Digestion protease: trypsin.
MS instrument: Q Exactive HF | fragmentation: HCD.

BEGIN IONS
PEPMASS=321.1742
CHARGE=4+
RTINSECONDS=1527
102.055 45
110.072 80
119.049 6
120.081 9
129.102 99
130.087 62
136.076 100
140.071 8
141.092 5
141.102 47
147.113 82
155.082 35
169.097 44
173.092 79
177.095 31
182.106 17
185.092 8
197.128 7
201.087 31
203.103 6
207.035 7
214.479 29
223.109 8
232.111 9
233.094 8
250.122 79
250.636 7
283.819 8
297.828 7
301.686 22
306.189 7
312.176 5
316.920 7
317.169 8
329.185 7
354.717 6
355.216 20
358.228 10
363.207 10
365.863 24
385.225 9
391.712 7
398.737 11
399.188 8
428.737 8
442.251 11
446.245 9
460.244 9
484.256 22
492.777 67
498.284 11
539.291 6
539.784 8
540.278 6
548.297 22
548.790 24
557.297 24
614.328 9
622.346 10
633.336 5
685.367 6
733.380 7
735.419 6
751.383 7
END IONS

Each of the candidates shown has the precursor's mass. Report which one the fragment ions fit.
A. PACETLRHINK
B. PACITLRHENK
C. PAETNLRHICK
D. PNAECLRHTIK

It's C: PAETNLRHICK. Compare the matched b and y ions: 3 for A, 3 for B, 13 for C and 1 for D.

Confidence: 99%
Fragment annotation: 102.055 (E immonium), 110.072 (H immonium), 129.102 (y1-H2O), 130.087 (y1-NH3), 141.102 (a2), 147.113 (y1), 169.097 (b2), 173.092 (int(AE-CO)), 182.106 (y3^2), 201.087 (int(AE)), 232.111 (y2-H2O), 233.094 (y2-NH3), 250.122 (y2), 250.636 (y4^2), 316.920 (p-NH3^4), 317.169 (p-NH3^4 13C), 329.185 (int(TNL)), 363.207 (y3), 385.225 (y6^2), 391.712 (b7^2), 399.188 (b4), 442.251 (y7^2), 460.244 (b8^2), 484.256 (y8-NH3^2), 492.777 (y8^2), 548.297 (y9-H2O^2), 557.297 (y9^2)